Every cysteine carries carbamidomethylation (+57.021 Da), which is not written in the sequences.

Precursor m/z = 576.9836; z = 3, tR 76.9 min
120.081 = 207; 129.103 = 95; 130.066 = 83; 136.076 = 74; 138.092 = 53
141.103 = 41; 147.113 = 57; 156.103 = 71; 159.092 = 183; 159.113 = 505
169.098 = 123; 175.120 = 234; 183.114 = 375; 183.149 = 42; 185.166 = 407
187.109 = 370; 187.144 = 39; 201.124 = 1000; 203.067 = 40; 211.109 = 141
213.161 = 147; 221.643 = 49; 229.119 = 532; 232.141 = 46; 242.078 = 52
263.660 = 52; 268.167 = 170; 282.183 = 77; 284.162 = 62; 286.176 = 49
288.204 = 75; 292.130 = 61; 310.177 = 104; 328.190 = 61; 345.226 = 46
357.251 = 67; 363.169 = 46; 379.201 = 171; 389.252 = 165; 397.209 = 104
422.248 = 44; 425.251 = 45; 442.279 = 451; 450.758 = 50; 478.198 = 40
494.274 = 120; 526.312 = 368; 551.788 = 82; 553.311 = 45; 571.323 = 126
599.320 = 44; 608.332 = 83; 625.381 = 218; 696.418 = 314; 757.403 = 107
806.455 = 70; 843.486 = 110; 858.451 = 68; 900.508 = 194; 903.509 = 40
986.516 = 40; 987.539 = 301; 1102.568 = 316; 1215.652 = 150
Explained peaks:
y1 175.12
y2 288.20
y3 389.25
y4 526.31
y4++ 263.66
y5 625.38
y6 696.42
y7 843.49
y7++ 422.25
y8 900.51
y8++ 450.76
y9 987.54
y9++ 494.27
y10 1102.57
y10++ 551.79
y11 1215.65
y11++ 608.33
b2 229.12
b3 328.19
y11-H2O++ 599.32
b2-H2O 211.11
b3-H2O 310.18
b4-H2O 397.21
a2 201.12
internal-VS-CO 159.11
internal-VS-H2O 169.10
internal-VS 187.11
internal-DS 203.07
internal-VVS-H2O 268.17
internal-VVS 286.18
internal-SGF 292.13
internal-SGFA 363.17
F immonium 120.08
First choice: EVVSVLDSGFAVHTLR
Confidence: 0.99
Cleavages seen: 13 of 15; Protein: Strongly similar to cd1 nitrite reductase NirS (nirS, Q1Q4F5); Location: 253-268; Organism: Kuenenia stuttgartiensis; Observed mass: 1727.929 Da
Apparently also in the isolation window: VISTIQTGATWEPLGR, charge 3, m/z 576.99; its peaks: b2 213.16, y2 232.14, y3 345.23, y4 442.28, y5 571.32, y6 757.40, y7 858.45

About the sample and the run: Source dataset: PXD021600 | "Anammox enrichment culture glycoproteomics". Organisms in this study: Candidatus Kuenenia stuttgartensis and Candidatus Brocadia sapporoensis. Sample details: material: enrichment culture biomass. The protease used was trypsin. MS2 spectra: HCD, acquired on Q Exactive.